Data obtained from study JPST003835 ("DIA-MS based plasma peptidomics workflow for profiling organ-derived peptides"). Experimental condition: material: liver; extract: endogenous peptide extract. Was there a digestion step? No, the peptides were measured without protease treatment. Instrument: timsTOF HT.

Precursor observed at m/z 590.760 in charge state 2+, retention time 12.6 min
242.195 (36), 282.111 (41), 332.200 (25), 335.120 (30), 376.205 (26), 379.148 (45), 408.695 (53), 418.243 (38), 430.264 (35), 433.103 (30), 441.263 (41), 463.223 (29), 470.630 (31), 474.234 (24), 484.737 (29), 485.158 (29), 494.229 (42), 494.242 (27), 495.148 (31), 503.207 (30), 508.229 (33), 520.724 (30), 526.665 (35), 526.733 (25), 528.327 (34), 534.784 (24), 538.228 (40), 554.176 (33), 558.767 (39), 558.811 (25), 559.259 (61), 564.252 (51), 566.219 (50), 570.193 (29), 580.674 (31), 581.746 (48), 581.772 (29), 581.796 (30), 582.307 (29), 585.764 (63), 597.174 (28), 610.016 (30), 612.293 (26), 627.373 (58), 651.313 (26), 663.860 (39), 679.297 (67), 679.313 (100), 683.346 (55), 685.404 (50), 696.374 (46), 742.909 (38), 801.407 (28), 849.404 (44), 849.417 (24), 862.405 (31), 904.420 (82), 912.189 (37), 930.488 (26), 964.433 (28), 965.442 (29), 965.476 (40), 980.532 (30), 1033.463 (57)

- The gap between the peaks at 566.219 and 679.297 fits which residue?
  The distance between the peaks is 113.078, which fits the residue mass of leucine or isoleucine (L/I), 113.084.

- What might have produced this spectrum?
  SEDPHLPQEE - high

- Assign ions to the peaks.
  904.420: b8
679.297: b6
1033.463: b9
566.219: b5
581.746: parent-H2O(2+)
849.404: y7
538.228: y9-H2O(2+)
508.229: b9-H2O(2+)
965.442: y8 M+1
964.433: y8

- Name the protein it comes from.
  2-oxoisovalerate dehydrogenase subunit alpha, mitochondrial (Bckdha, P50136), residues 89 to 98.